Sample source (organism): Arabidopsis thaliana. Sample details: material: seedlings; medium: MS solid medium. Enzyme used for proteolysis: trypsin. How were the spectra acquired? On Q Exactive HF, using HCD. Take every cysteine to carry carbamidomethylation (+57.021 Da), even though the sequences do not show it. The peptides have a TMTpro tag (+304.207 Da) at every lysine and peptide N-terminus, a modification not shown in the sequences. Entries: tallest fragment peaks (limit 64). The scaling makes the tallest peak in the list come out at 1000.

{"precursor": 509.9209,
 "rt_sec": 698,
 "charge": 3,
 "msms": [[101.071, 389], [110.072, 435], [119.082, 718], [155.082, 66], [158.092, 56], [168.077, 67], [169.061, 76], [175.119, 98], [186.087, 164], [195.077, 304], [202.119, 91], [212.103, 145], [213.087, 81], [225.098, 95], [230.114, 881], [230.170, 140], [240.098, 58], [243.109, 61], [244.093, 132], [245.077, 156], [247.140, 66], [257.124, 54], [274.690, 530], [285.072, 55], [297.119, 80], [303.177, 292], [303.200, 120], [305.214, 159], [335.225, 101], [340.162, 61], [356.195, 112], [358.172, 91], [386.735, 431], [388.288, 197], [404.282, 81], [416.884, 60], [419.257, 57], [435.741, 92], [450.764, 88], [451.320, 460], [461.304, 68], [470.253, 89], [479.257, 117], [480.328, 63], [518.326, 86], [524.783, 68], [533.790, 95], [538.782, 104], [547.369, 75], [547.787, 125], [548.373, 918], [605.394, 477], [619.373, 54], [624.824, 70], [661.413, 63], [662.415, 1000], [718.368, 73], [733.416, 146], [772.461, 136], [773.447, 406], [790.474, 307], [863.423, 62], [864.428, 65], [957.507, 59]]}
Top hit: VGGTNHSHATQD (confidence 85%)
Mods: only the fixed ones
Formula: C56[13C]7H99N19[15N]2O23
Theoretical neutral mass: 1526.7398 Da
Intensity explained: 19%
Bonds covered: 8 of 11
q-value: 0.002
Measured neutral mass: 1526.741 Da
Cleavage: one end was not made by the enzyme
Residues whose order the peaks leave open: A9-D12
Annotation: immonium Q 101.071, immonium H 110.072, y2-18 244.093, y2-17 245.077, whole tag 305.214, b1 404.282, b6^2+ 435.741, b2 461.304, b7-18^2+ 470.253, b7^2+ 479.257, b3 518.326, b8-18^2+ 538.782, b8^2+ 547.787, b4 619.373, b10-18^2+ 624.824, b5 733.416, b7 957.507